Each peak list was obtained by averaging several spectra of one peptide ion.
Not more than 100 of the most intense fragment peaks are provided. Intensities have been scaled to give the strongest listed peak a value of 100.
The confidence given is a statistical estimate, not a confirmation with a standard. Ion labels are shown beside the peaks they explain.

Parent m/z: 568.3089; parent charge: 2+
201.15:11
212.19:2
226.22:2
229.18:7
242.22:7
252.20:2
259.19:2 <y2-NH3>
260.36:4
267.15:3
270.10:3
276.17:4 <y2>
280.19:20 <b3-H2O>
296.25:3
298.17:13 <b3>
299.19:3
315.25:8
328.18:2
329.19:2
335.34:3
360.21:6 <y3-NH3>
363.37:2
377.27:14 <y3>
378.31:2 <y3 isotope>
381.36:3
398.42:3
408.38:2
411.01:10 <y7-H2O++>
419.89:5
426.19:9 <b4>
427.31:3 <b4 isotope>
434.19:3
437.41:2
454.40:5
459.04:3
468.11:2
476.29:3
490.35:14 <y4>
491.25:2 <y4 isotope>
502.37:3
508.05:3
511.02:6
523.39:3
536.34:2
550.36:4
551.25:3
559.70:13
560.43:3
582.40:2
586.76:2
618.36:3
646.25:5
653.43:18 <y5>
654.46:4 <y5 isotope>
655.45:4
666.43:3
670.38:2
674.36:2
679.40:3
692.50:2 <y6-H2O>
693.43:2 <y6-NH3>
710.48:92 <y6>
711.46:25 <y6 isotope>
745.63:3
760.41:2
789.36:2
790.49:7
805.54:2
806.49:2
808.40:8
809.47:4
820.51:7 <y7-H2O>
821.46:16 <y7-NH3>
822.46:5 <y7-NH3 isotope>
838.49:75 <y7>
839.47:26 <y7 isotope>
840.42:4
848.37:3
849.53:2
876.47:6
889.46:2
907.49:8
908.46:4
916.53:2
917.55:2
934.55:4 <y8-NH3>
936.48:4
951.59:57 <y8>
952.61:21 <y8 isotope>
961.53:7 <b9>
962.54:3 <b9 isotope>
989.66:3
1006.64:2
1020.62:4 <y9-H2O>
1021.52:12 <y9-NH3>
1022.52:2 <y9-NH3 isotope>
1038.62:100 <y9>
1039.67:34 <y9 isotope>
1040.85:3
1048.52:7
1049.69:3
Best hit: PSLQGYITTR
Estimated confidence: 99%
Chemical formula: C50H82N14O16
Calculated monoisotopic mass: 1134.6033 Da
Explained intensity: 71%
Bond coverage: 9 of 9
From protein: Quinone oxidoreductase 1 (qorA, P28304)
Residues: 264-273
Species: Escherichia coli
Order taken from the database: none

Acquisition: The material is from Escherichia coli. MS2 fragmentation method: HCD. Expect fragment mass errors of up to 0.5 m/z.